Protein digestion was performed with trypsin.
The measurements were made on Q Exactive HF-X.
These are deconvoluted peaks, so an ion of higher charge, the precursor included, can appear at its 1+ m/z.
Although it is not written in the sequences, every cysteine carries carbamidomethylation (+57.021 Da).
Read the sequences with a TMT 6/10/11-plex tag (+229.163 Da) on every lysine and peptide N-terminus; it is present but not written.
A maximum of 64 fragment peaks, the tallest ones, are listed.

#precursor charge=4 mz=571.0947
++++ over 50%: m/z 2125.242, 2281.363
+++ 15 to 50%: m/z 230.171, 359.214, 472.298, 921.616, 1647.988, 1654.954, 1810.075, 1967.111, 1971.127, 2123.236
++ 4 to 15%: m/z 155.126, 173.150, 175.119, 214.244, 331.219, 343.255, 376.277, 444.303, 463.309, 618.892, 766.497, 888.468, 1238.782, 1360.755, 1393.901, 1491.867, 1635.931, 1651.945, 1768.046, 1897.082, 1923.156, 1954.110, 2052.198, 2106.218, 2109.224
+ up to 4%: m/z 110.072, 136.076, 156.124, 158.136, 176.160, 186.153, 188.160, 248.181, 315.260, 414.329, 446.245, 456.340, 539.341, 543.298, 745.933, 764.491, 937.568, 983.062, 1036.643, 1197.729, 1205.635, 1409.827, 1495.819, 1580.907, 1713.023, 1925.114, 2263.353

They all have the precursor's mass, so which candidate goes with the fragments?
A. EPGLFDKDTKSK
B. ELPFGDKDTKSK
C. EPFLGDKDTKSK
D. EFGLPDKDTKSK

Candidate B.

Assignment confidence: 99%
Interpreted peaks: {"cleaved tag": 230.171, "a1": 331.219, "b1": 359.214, "y1": 376.277, "a2": 444.303, "y2": 463.309, "b2": 472.298, "b6": 888.468, "y4": 921.616, "y5": 1036.643, "b8": 1360.755, "y6": 1393.901, "y9": 1713.023, "y10": 1810.075, "y11": 1923.156, "precursor": 2281.363}